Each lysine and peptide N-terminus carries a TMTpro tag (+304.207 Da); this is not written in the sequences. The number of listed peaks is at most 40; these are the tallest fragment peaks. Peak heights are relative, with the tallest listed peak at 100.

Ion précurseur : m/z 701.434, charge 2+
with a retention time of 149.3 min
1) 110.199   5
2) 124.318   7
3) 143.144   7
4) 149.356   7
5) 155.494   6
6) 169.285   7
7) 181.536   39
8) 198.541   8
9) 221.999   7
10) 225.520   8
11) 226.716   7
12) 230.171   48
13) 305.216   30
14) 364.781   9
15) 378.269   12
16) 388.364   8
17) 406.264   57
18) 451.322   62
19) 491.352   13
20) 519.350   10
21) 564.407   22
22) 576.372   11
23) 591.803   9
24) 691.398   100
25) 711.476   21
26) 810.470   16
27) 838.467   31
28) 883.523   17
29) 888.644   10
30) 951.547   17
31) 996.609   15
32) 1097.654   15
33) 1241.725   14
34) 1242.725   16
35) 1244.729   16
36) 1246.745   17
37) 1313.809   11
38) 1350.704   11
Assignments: 305.22 = tag ion, 378.27 = a1, 406.26 = b1, 451.32 = y1, 491.35 = a2, 519.35 = b2, 564.41 = y2, 576.37 = b3, 691.40 = b4, 711.48 = y3, 810.47 = a5, 838.47 = b5, 883.52 = y5, 951.55 = b6, 996.61 = y6
Call: TLGDFIK (0.95)
Formula: C53[13C]14H110N10[15N]4O17; Cleavages seen: 6 of 6; Order taken from the database: none

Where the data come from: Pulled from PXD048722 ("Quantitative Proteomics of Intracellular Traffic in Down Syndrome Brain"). Organism(s): Mus musculus. Protease for the digest: trypsin. Run on Orbitrap Fusion.